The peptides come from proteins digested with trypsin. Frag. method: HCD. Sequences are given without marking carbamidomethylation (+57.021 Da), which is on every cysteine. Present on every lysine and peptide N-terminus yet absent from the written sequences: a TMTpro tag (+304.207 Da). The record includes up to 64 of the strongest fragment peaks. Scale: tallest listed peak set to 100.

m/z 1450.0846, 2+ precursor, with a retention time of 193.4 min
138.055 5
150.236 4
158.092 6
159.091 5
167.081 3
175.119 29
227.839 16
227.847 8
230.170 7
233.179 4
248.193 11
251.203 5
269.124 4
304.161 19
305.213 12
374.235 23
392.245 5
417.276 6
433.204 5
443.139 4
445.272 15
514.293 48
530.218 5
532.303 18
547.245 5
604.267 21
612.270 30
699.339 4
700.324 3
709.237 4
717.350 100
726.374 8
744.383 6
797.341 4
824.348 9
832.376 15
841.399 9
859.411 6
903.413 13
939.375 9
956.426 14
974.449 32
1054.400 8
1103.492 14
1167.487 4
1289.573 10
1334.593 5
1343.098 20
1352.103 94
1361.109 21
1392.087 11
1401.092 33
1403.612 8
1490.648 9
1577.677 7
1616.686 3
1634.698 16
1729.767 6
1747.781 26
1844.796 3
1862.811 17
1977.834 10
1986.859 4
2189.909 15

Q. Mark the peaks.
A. 717.350 y6 | 1401.092 parent-H3PO4^2 | 974.449 y9 | 612.270 b3-H3PO4 | 175.119 y1 | 1747.781 y16 | 604.267 y5 | 304.161 y2 | 1862.811 y17 | 1634.698 y15 | 832.376 y7 | 445.272 b2-H3PO4 | 2189.909 y20 | 1103.492 y10 | 903.413 y8 | 305.213 whole tag | 1977.834 y18 | 1289.573 y11 | 824.348 b5-H3PO4 | 939.375 b6-H3PO4 | 1490.648 y13 | 1054.400 b7-H3PO4 | 1403.612 y12 | 1577.677 y14 | 1729.767 y16-H2O | 158.092 y1-NH3 | 547.245 y4 | 159.091 imm. W | 530.218 y4-NH3 | 433.204 y3 | 1167.487 b8-H3PO4 | 443.139 int. PDDD | 699.339 y6-H2O | 1844.796 y17-H2O | 700.324 y6-NH3 | 1616.686 y15-H2O

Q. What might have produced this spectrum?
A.
- S(ph)AS(ph)PDDDLGSSNWEAADLGNEER [high]

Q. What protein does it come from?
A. Small acidic protein (SMAP, O00193), residues 15 to 37.

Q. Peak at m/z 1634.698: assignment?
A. Ion: y15. m/z: 1634.698. Corresponds to the last 15 residues (GSSNWEAADLGNEER), charge 1+.